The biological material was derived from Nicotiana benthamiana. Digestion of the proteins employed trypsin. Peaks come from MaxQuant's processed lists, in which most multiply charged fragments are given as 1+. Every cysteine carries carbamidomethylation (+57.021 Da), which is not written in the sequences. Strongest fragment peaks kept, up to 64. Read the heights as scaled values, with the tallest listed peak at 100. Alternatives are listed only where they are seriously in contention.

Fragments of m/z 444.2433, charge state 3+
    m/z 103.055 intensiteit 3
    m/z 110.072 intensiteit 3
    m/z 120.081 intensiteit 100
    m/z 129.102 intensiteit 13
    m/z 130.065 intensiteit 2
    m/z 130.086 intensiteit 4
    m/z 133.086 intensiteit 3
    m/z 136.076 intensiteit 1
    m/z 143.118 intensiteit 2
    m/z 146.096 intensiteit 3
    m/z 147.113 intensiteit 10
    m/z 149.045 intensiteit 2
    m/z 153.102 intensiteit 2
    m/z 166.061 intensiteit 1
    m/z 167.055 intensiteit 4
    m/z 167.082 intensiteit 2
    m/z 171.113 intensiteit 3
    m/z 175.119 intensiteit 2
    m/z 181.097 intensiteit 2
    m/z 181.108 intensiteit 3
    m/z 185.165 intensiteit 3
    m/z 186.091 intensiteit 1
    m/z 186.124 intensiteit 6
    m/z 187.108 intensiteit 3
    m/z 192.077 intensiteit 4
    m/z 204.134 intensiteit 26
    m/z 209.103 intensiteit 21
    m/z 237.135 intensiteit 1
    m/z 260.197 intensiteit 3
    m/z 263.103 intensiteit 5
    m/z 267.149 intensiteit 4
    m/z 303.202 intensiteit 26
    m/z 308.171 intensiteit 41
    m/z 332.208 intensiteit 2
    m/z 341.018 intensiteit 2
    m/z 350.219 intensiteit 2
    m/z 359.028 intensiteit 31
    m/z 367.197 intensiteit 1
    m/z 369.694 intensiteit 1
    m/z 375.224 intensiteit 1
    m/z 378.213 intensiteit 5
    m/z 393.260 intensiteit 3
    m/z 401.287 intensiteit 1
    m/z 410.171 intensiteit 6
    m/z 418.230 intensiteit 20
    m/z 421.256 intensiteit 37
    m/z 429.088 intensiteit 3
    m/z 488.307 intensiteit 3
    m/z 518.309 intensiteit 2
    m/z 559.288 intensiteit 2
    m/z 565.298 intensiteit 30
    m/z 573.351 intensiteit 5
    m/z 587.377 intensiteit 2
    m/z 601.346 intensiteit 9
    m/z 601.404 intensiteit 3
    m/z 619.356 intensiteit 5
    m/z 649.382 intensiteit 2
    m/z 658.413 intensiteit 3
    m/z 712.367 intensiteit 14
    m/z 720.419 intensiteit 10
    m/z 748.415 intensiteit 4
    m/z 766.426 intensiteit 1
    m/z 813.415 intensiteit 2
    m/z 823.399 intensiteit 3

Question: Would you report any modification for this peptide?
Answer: Negative.

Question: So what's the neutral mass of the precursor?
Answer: Result 1329.708 Da; calc: (m/z − 1.00728) × 3.

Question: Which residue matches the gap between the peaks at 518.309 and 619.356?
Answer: That is a gap of 101.047, so it matches threonine (T) (residue mass 101.048).

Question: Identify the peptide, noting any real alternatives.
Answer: AHVLPTFFDVGK, 99%

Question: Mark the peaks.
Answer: imm(H) (110.072) | imm(F) (120.081) | y(1)-H2O (129.102) | y(1)-NH3 (130.086) | y(1) (147.113) | a(2) (181.108) | y(2)-H2O (186.124) | y(2)-NH3 (187.108) | y(2) (204.134) | b(2) (209.103) | internal HV (237.135) | internal FD (263.103) | y(3) (303.202) | b(3) (308.171) | internal HVL (350.219) | a(4) (393.260) | internal FFD (410.171) | y(4) (418.230) | b(4) (421.256) | b(5) (518.309) | y(5) (565.298) | b(6)-H2O (601.346) | b(6) (619.356) | y(6) (712.367) | b(7)-H2O (748.415) | b(7) (766.426) | y(7) (813.415)

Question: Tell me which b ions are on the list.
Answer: b2, b3, b4, b5, b6 and b7.